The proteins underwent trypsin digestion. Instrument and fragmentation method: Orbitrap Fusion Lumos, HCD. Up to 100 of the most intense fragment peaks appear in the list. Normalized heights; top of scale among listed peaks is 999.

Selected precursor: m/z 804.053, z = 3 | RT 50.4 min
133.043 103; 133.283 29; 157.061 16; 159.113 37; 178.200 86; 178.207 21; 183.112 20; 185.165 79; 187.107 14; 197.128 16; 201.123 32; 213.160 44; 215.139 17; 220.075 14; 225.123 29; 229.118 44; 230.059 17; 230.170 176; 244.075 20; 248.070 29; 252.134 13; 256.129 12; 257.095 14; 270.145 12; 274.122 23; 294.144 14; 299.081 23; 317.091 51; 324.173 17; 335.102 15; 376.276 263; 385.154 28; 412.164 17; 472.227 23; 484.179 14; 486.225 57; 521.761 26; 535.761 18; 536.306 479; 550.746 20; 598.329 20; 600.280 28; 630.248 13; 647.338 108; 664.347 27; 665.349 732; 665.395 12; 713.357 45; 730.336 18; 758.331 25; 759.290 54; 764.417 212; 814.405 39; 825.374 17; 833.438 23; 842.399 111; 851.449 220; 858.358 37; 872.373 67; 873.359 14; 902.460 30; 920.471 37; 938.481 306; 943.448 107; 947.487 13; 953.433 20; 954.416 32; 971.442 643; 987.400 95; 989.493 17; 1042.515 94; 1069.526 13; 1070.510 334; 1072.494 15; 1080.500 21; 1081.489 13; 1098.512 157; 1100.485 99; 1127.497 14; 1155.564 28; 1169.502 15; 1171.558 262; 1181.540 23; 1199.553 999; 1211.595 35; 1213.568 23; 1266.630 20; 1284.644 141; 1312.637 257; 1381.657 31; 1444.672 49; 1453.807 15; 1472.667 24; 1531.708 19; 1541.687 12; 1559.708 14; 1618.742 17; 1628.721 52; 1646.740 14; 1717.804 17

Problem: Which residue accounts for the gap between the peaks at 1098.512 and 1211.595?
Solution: The step is 113.083; leucine or isoleucine (L/I) has residue mass 113.084 and matches it.

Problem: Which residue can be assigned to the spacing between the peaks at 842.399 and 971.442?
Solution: Taking the difference yields 129.043, in agreement with glutamate (E), residue mass 129.043.

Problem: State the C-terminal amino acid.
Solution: Lysine (K).

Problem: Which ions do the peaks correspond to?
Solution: y1 at 376.276, y2 at 536.306, y3 at 665.349, y4 at 764.417, y5 at 851.449, y6 at 938.481, y7 at 1098.512, y8 at 1211.595, b2 at 213.160, b5 at 598.329, b6 at 713.357, b7 at 842.399, b8 at 971.442, b8²⁺ at 486.225, b9 at 1070.510, b9²⁺ at 535.761, b10 at 1199.553, b10²⁺ at 600.280, b11 at 1312.637, b12 at 1472.667, b13 at 1559.708, b14 at 1646.740, y3-H2O at 647.338, y3-H2O²⁺ at 324.173, y5-H2O at 833.438, y6-H2O at 920.471, y7-H2O at 1080.500, y7-NH3 at 1081.489, b7-NH3 at 825.374, b8-H2O at 953.433, b8-NH3 at 954.416, b10-H2O at 1181.540, b13-H2O at 1541.687, b14-H2O at 1628.721, a2 at 185.165, a7 at 814.405, a8 at 943.448, a9 at 1042.515, a10 at 1171.558, a11 at 1284.644, a12 at 1444.672, a13 at 1531.708, a14 at 1618.742, internal SV-CO at 159.113, internal SV at 187.107, internal EV-CO at 201.123, internal C(cam)S-CO at 220.075, internal EV at 229.118, internal C(cam)S-H2O at 230.059, internal C(cam)S at 248.070, internal LC(cam) at 274.122, internal C(cam)SS-H2O at 317.091, internal C(cam)SS at 335.102, imm(C(cam)) at 133.043, cleaved tag at 230.170

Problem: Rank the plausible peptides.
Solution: VLNDRDEEVELC(cam)SSVEC(cam)K(tmt) (very high, 99%)

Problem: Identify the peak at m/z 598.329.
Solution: Ion b5 is the peak at m/z 598.329: the first 5 residues (VLNDR), charge 1+.

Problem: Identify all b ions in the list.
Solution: b2, b5, b6, b7, b8, b9, b10, b11, b12, b13 and b14.

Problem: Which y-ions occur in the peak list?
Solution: y1, y2, y3, y4, y5, y6, y7 and y8.

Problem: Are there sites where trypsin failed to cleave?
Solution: 1: after R5.